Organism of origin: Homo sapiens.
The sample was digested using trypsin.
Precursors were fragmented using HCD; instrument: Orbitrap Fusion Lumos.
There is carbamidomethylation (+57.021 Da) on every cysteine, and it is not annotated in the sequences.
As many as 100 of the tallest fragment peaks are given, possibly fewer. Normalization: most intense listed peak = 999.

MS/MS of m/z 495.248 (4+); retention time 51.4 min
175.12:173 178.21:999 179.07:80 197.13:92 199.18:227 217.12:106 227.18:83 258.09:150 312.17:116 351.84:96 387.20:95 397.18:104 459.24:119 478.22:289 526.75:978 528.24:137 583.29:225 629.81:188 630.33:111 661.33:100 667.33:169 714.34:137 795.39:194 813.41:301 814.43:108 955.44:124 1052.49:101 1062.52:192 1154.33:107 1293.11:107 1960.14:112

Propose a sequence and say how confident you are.
  GK(gg)DELGVLPCQHAFHR	0.99

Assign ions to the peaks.
175.12  y(1)
258.09  internal PC
312.17  y(2)
387.20  a(3)
397.18  b(3)-H2O
459.24  y(3)
478.22  y(7)++
526.75  y(8)++
583.29  y(9)++
661.33  y(11)++
667.33  y(5)
714.34  b(6)
795.39  y(6)
813.41  b(7)
955.44  y(7)
1052.49  y(8)

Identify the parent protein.
RING finger protein 122 (RNF122, Q9H9V4), residues 102 to 117.

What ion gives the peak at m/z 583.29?
What appears at m/z 583.29 is y(9)++, namely the last 9 residues (LPCQHAFHR), charge 2+.

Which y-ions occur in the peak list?
y1, y2, y3, y5, y6, y7, y8, y9 and y11.